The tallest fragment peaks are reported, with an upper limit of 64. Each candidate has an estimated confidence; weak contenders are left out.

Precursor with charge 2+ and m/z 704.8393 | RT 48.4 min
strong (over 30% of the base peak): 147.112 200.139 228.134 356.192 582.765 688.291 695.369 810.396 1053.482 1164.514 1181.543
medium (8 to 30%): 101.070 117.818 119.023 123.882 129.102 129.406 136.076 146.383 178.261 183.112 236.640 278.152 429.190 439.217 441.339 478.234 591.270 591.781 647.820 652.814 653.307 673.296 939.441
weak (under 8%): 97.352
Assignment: NLQNEDAGKYEK
Est. probability: 99%
Mods: none; Elemental formula: C59H93N17O23; Mass error: +0.7 ppm; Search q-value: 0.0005; Measured neutral mass: 1407.664 Da
Peak assignments: y1 = 147.112; y3 = 439.217; y6 = 695.369; y7 = 810.396; y8 = 939.441; y9 = 1053.482; y10 = 1181.543; y10^2 = 591.270; y11^2 = 647.820; b2 = 228.134; b3 = 356.192; y1-H2O = 129.102; y10-NH3 = 1164.514; y10-NH3^2 = 582.765; a2 = 200.139; Imm-Q = 101.070; Imm-Y = 136.076

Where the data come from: Recorded for this sample: organism: Saccharomyces cerevisiae. The enzyme used for digestion was trypsin. Frag. method: HCD.